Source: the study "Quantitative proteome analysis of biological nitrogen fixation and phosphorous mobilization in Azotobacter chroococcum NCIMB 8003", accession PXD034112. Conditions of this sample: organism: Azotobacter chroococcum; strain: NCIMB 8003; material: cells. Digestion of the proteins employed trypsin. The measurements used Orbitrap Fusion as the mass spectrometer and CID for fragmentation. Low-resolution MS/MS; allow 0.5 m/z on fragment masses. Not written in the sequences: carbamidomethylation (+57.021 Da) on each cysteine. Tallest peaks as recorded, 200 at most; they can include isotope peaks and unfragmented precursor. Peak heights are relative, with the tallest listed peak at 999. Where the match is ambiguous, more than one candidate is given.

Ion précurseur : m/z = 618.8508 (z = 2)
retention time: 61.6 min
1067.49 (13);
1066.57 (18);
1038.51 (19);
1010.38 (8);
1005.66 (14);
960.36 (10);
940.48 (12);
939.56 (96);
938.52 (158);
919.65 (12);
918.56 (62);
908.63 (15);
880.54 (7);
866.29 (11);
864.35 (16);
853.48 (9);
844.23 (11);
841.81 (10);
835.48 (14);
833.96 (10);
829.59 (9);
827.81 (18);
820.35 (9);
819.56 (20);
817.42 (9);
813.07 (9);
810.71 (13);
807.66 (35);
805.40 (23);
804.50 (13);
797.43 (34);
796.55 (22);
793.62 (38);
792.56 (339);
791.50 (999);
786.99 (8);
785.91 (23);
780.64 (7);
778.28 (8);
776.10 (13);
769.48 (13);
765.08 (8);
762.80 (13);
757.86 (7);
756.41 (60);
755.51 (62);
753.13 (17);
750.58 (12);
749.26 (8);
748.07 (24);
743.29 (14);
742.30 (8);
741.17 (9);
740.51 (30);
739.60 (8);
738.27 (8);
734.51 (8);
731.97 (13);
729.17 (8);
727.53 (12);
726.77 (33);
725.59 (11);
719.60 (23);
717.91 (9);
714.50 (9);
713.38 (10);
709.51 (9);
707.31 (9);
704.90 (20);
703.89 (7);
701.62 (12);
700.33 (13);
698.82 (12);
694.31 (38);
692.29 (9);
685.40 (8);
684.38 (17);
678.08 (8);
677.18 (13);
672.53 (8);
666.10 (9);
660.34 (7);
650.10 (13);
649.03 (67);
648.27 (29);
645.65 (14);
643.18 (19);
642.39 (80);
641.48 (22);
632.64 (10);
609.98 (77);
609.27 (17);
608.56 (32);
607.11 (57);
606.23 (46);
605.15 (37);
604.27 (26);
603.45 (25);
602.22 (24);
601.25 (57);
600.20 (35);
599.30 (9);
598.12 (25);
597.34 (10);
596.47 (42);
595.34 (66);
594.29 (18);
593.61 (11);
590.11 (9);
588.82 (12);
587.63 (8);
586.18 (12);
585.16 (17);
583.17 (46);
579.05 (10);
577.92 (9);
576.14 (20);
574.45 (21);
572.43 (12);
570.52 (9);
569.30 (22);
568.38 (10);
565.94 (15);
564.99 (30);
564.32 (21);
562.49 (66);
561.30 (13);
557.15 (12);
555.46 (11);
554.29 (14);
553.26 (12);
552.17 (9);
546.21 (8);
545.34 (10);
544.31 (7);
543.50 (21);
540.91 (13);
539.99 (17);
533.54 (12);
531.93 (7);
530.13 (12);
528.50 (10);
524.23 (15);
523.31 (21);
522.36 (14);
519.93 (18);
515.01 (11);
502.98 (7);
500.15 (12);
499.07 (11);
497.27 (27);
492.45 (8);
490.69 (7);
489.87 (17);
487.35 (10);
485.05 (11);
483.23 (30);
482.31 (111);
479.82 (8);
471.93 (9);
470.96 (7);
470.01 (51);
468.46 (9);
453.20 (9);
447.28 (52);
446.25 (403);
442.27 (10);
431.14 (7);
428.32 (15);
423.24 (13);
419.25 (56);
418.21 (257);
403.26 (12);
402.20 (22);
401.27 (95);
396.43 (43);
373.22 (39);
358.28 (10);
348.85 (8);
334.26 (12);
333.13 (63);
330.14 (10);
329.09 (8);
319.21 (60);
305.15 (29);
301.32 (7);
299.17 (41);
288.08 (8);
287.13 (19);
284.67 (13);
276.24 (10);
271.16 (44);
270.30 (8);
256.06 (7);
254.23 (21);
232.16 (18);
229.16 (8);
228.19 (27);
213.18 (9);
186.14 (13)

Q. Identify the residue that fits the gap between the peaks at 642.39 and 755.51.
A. Peak-to-peak difference 113.12; matches leucine or isoleucine (L/I), residue mass 113.08.

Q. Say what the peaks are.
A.
- b3, 228.19
- a4, 271.16
- b4, 299.17
- y3, 319.21
- a5, 418.21
- b5, 446.25
- b5 isotope, 447.28
- y4, 482.31
- y4 isotope, 483.23
- y5, 595.34
- b7, 642.39
- b8, 755.51
- y7, 791.50
- y7 isotope, 792.56
- b9, 918.56
- b9 isotope, 919.65
- y8, 938.52
- y8 isotope, 939.56

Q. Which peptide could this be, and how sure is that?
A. {"LGGAFPVLYSGR": "99%"}

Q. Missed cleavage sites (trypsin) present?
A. No missed sites.